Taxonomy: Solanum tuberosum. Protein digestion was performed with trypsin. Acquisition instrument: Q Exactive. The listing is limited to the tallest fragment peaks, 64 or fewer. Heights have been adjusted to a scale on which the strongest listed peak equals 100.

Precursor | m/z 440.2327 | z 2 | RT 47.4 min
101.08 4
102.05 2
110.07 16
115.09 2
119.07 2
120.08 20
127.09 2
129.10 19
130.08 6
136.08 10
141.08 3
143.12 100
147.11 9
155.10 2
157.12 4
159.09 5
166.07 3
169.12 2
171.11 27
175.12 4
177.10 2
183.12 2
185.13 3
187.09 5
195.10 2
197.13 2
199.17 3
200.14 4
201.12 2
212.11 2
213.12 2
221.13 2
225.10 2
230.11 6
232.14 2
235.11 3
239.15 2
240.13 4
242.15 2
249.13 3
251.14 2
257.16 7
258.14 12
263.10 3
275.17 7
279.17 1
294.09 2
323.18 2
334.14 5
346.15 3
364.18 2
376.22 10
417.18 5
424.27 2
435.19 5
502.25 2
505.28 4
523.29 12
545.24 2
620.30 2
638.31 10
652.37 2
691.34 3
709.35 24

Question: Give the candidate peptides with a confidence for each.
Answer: GLADFTQK
Posterior probability: 99%

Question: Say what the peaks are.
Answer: immonium F at 120.08; a2 at 143.12; y1 at 147.11; b2 at 171.11; int(TQ) at 230.11; int(DF-28) at 235.11; b3 at 242.15; y2-18 at 257.16; y2-17 at 258.14; int(DF) at 263.10; y2 at 275.17; int(ADF) at 334.14; y3 at 376.22; int(ADFT) at 435.19; y4-18 at 505.28; y4 at 523.29; y5-18 at 620.30; y5 at 638.31; y6-18 at 691.34; y6 at 709.35